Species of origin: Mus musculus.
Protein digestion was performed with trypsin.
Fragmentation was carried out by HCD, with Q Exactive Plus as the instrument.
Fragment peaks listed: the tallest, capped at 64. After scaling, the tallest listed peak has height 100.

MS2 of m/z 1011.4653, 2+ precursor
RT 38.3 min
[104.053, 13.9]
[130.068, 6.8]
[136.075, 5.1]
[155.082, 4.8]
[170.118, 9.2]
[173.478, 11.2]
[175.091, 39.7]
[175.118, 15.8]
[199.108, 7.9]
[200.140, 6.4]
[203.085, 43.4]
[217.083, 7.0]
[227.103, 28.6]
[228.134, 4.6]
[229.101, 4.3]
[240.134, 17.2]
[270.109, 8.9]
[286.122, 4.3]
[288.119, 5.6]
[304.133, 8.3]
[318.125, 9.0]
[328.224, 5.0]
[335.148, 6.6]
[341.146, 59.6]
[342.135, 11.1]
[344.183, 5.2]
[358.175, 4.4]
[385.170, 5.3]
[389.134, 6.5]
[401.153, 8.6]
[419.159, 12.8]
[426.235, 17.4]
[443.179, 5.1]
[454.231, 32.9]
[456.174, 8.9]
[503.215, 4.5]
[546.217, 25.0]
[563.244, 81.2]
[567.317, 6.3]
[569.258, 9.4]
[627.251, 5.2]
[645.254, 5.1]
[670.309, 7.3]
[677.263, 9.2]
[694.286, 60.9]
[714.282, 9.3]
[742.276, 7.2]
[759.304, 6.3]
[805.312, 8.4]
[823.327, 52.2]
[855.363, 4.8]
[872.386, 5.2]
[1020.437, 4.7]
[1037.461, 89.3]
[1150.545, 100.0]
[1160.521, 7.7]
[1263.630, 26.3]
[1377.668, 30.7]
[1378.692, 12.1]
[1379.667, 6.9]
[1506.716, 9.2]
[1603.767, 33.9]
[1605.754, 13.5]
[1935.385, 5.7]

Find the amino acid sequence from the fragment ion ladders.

Precursor: m/z 1011.4653; charge: 2+; neutral mass: 2020.916 Da.

y ladder, read from the C-terminal end, beginning with water plus a proton (19.018):
y1 175.118: +156.100 = R
y2 335.148: +160.030 = C(+57.02)
y4 563.244: +228.096 = a gap, perhaps D + L/I, or E + V, or M + P, or N + N
y5 694.286: +131.042 = M
y6 823.327: +129.041 = E
y? 1037.461: +214.134 = a gap, perhaps L/I + T
y? 1150.545: +113.084 = L/I
y? 1263.630: +113.085 = L/I
y? 1377.668: +114.038 = N
y? 1506.716: +129.048 = E
y? 1603.767: +97.051 = P
Subtract the last y ion from the whole peptide (MH+): 418.16 = a gap of unknown composition

b ladder, starting at 1.007 for a proton, read from the N-terminus:
b2 203.085: +202.078 = a gap, perhaps A + M, or D + S, or T + T
b3 304.133: +101.048 = T
b4 419.159: +115.026 = D
b6 645.254: +226.095 = a gap, perhaps E + P
b7 759.304: +114.050 = N
b8 872.386: +113.082 = L/I

These singly charged ions give only part of the sequence: {202.078}TDPENLL{214.134}EM{228.096}C[Carbamidomethyl]R. Read L as L or I.

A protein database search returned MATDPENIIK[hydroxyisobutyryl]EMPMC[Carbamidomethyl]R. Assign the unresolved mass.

MA accounts for the 202.078 gap (calc. 202.078).
K[hydroxyisobutyryl] accounts for the 214.134 gap (calc. 214.132).
PM accounts for the 228.096 gap (calc. 228.093).
Its calculated mass is 2020.909 Da, and the precursor gives 2020.916.

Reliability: fairly high
Matched peaks: 104.053 immonium M, 175.091 a2, 175.118 y1, 199.108 internal PE-CO, 200.140 internal NI-CO, 203.085 b2, 217.083 internal TD, 227.103 internal PE, 228.134 internal NI, 229.101 internal MP, 270.109 internal ATD-H2O, 286.122 b3-H2O, 288.119 internal ATD, 304.133 b3, 318.125 y2-NH3, 328.224 internal IK[hydroxyisobutyryl], 335.148 y2, 341.146 internal PEN, 344.183 internal K[hydroxyisobutyryl]E, 385.170 internal ATDP, 389.134 internal PMC[Carbamidomethyl], 401.153 b4-H2O, 419.159 b4, 443.179 internal TDPE, 454.231 internal PENI, 456.174 internal DPEN, 546.217 y4-NH3, 563.244 y4, 567.317 internal PENII, 627.251 b6-H2O, 645.254 b6, 677.263 y5-NH3, 694.286 y5, 742.276 b7-NH3, 759.304 b7, 805.312 y6-H2O, 823.327 y6, 855.363 b8-NH3, 872.386 b8, 1020.437 y7-NH3, 1037.461 y7, 1150.545 y8, 1263.630 y9, 1377.668 y10, 1506.716 y11, 1603.767 y12